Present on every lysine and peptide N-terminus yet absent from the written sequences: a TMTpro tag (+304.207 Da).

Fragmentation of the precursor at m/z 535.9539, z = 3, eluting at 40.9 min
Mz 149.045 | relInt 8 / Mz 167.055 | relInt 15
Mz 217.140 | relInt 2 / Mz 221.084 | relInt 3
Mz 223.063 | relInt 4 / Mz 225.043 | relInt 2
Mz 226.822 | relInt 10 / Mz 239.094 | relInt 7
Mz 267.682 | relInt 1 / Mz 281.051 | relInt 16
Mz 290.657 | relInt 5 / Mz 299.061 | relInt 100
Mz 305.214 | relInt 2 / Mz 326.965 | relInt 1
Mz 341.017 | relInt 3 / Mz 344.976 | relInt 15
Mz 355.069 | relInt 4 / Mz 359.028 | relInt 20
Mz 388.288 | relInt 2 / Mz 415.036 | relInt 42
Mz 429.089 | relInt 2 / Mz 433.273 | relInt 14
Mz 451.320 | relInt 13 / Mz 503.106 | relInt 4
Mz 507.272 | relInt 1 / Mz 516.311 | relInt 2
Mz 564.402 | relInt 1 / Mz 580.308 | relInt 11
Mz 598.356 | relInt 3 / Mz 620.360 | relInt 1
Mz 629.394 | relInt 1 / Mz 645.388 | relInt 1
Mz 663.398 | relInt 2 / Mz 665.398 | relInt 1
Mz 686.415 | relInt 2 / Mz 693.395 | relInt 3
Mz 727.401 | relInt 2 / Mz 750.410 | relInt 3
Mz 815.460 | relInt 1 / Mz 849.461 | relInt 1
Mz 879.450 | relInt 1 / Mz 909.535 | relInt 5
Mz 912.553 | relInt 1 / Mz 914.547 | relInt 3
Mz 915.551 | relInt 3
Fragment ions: 451.320 is y_1, 598.356 is y_2, 727.401 is y_3, 433.273 is b_1, 580.308 is b_2, 693.395 is b_3, 750.410 is b_4, 879.450 is b_5, 663.398 is y_3-CH4SO, 849.461 is y_5-CH4SO, 516.311 is b_2-CH4SO, 629.394 is b_3-CH4SO, 686.415 is b_4-CH4SO, 815.460 is b_5-CH4SO, 665.398 is a_3, 305.214 is cleaved tag
Proposed peptide: QM(+15.99)LGEEM(+15.99)K (confidence 0.90)
PTMs: oxidation on M2 and oxidation on M7
Chemical formula: C55[13C]14H118N12[15N]4O22S2
Calculated monoisotopic mass: 1604.8399 Da
Mass error: -0.0 ppm
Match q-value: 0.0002
Neutral mass: 1604.840 Da
Stretches of unproven order: none

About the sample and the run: Proteolytic enzyme: trypsin. For these measurements the instrument was Orbitrap Fusion Lumos.